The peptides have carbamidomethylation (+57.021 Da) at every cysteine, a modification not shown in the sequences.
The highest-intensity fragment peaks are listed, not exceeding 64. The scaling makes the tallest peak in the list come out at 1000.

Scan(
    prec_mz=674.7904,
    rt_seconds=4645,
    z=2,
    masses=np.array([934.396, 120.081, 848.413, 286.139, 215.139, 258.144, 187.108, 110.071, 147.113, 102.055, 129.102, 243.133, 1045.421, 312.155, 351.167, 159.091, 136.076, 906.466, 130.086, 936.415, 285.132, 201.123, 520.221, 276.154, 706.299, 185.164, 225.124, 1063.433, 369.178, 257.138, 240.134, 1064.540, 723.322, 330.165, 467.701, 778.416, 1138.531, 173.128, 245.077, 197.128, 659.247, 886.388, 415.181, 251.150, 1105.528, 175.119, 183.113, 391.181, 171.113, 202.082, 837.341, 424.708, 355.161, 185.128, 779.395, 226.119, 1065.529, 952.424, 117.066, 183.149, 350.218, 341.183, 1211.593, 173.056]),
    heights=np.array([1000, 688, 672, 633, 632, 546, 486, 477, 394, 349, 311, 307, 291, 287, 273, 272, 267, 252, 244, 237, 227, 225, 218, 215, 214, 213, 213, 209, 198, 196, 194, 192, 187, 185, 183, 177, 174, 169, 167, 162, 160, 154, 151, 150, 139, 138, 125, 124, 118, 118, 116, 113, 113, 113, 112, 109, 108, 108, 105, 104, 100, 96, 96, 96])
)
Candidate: DGIEPMWEDEK (confidence 0.99)
Modifications: none | Elemental formula: C58H85N13O22S | Explained intensity: 37% | Cleavages seen: 9 of 10 | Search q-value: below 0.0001 | Neutral mass: 1347.566 Da
Matched peaks: 102.055 (Imm-E), 129.102 (y1-H2O), 130.086 (y1-NH3), 147.113 (y1), 159.091 (Imm-W), 173.056 (b2), 258.144 (a3), 276.154 (y2), 286.139 (b3), 391.181 (y3), 415.181 (b4), 467.701 (y7++), 520.221 (y4), 659.247 (int. PMWED), 706.299 (y5), 837.341 (y6), 934.396 (y7), 1045.421 (y8-H2O), 1063.433 (y8)

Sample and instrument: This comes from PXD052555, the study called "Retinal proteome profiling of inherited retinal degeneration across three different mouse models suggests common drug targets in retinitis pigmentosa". Sample source (organism): Mus musculus. Experimental condition: material: retina; genotype: wild type; health: healthy; time: postnatal day 38; setting: dark rearing to postnatal day 28, then cyclic light rearing for 9 days; sex: female. Proteins were digested with trypsin. Data were collected with HCD fragmentation on Q Exactive.